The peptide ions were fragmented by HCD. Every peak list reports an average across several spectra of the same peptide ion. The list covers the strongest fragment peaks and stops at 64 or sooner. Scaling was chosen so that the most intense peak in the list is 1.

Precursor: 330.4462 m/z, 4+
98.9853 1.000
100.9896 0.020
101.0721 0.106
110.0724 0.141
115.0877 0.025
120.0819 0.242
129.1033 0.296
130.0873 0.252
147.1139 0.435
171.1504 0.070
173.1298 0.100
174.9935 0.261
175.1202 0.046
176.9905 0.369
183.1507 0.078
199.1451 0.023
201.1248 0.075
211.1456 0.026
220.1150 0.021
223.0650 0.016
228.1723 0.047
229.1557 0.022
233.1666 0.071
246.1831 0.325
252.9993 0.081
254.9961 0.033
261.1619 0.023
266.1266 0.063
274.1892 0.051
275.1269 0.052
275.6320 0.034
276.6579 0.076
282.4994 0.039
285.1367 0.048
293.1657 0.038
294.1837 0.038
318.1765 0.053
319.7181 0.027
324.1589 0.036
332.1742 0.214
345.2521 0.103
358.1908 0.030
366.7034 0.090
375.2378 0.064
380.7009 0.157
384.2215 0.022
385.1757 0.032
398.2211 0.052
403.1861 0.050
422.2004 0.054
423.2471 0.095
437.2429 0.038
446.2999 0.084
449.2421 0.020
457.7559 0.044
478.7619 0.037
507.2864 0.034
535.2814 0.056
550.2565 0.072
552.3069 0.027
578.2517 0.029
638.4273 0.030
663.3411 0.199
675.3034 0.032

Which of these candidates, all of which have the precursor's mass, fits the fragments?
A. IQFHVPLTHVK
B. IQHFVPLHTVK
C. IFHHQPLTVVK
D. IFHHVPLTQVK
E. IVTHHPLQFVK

Answer: C
Ion matches (b and y): 2 for A, 2 for B, 12 for C, 5 for D and 3 for E.

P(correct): 99%
Ions assigned: 147.1139 is y1; 246.1831 is y2; 345.2521 is y3; 173.1298 is y3^2; 446.2999 is y4; 261.1619 is b2; 398.2211 is b3; 535.2814 is b4; 663.3411 is b5; 332.1742 is b5^2; 380.7009 is b6^2; 437.2429 is b7^2; 129.1033 is y1-18; 130.0873 is y1-17; 228.1723 is y2-18; 229.1557 is y2-17; 638.4273 is y6-18; 319.7181 is y6-18^2; 478.7619 is b8-18^2; 233.1666 is a2; 507.2864 is a4; 171.1504 is internal-VV-28; 183.1507 is internal-PL-28; 199.1451 is internal-VV; 201.1248 is internal-TV; 211.1456 is internal-PL; 266.1266 is internal-HQ; 275.1269 is internal-HH; 285.1367 is internal-FH; 403.1861 is internal-HHQ; 422.2004 is internal-FHH; 550.2565 is internal-FHHQ; 101.0721 is Imm-Q; 110.0724 is Imm-H; 120.0819 is Imm-F